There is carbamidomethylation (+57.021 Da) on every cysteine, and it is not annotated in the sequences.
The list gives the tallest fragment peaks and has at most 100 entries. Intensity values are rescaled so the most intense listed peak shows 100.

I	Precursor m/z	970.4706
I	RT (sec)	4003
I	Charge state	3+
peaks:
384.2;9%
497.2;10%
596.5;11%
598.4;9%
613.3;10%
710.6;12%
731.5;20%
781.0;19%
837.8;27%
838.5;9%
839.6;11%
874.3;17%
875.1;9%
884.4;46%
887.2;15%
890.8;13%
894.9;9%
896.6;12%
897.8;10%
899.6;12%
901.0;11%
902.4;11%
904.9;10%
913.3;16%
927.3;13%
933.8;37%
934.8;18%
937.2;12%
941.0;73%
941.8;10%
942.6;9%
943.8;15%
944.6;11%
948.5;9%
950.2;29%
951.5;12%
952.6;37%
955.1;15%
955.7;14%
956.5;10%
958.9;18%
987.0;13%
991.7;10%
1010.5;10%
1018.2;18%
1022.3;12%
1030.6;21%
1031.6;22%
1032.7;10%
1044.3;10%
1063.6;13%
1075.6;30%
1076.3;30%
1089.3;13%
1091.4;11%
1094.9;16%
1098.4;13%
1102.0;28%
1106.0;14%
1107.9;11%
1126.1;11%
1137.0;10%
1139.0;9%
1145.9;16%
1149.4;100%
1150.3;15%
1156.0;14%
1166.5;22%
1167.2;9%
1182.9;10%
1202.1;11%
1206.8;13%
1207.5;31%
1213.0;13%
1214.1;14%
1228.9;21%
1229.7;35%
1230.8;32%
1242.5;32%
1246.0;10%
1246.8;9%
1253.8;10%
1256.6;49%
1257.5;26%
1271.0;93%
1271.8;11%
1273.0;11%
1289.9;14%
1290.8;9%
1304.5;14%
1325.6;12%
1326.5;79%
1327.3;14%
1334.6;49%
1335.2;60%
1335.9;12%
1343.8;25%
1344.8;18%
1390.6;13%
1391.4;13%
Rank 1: IQQGWFDFDVIVATPDMMGEVGKIGR
Assignment confidence: very high, 99%
Other contenders: n/a
Matched intensity: 22% | Cleavages seen: 11 of 25 | From protein: Large ribosomal subunit protein uL1 (rplA, Q06797) | Position in protein: 104-129 | Precursor neutral mass: 2908.390 Da | Order taken from the database: I1-Q2, F8-D9, T14-R26
Annotated peaks: b5 (613.3), y14^2 (731.5), y15^2 (781.0), y16^2 (837.8), y17^2 (887.2), y19^2 (1018.2), y20^2 (1075.6), y21^2 (1149.4), y22^2 (1242.5), y23^2 (1271.0), y24^2 (1334.6), y13 (1390.6)

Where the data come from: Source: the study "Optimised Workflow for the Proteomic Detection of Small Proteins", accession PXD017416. Organism: Bacillus subtilis subsp. subtilis str. 168. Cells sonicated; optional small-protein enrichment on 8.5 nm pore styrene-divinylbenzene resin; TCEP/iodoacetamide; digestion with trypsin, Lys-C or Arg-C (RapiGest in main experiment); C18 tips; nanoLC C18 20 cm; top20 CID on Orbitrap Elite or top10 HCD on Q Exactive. Peptides were produced with trypsin as the protease. The technique used to fragment the peptides was CID. Expect fragment mass errors of up to 0.5 m/z.